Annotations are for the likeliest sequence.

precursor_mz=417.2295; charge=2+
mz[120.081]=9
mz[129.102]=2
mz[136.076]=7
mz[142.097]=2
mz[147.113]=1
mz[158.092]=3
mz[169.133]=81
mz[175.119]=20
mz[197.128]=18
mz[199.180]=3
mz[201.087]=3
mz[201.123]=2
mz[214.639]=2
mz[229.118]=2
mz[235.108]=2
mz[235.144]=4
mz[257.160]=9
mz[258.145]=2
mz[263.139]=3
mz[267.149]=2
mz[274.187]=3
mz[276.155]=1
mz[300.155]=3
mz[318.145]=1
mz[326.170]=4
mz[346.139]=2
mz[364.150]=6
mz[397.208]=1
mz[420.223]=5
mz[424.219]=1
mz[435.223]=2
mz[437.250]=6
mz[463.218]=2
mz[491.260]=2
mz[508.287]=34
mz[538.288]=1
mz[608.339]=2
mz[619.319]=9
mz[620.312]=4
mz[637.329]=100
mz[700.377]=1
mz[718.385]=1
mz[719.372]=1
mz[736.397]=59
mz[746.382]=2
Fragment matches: y1 = 175.119, y2 = 274.187, y3 = 437.250, y4 = 508.287, y5 = 637.329, y6 = 736.397, b2 = 197.128, b3 = 326.170, b4 = 397.208, y1-NH3 = 158.092, y2-NH3 = 257.160, y3-NH3 = 420.223, y4-NH3 = 491.260, y5-H2O = 619.319, y6-H2O = 718.385, y6-NH3 = 719.372, a2 = 169.133, int. EA = 201.087, int. VE-CO = 201.123, int. VE = 229.118, int. AY = 235.108, int. YV-CO = 235.144, int. YV = 263.139, int. VEA = 300.155, int. EAY-H2O = 346.139, int. EAY = 364.150, int. VEAY = 463.218, immonium Y = 136.076
Proposed peptide: PVEAYVR
How sure: very high, 99%
Modified residues: none | Molecular formula: C38H60N10O11 | Calculated mass: 832.4443 Da | Explained intensity: 91% | Backbone bonds with an ion: 6 of 6 | Precursor neutral mass: 832.444 Da

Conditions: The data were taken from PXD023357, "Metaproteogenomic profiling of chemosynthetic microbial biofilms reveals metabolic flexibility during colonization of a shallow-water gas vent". Recorded for this sample: organism: microbial mat metagenome (Epsilon- and Gammaproteobacteria); material: filamentous microbial biofilm; setting: shallow-water marine gas vent, about 3 m depth; extract: total protein, Laemmli buffer and urea, in-gel trypsin digest; method: label-free nanoLC-MS/MS, C18, Q Exactive HF, data-dependent acquisition. Cleavage enzyme: trypsin.